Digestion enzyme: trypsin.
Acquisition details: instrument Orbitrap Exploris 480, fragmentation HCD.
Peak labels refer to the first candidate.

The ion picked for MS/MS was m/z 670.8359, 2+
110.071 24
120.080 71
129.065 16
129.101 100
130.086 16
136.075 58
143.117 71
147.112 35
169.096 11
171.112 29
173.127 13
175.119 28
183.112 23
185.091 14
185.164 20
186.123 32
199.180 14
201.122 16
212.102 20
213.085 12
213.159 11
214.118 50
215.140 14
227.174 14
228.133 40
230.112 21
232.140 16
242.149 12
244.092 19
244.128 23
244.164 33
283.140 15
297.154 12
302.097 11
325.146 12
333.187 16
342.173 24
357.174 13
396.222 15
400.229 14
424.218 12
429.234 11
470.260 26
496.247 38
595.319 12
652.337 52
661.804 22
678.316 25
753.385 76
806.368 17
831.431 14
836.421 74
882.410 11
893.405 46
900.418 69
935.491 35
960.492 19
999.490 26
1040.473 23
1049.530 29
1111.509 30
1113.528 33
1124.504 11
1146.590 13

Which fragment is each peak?
y7 753.39; y8-CH4SO 836.42; y8 900.42; immonium Y 136.08; y6 652.34; b3 228.13; y4 496.25; y9-CH4SO 935.49; y10 1113.53; y10-CH4SO 1049.53; y1 175.12; y9 999.49; b4 342.17; y3 333.19; b2 129.07; y2 232.14; y5 595.32; b5-NH3 424.22; b4-NH3 325.15; y8-H2O 882.41

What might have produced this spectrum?
GAVNVM(+15.99)TGVYTGR
Assignment confidence: 99%

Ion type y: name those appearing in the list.
y1, y2, y3, y4, y5, y6, y7, y8, y9 and y10.

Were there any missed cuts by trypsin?
It has none.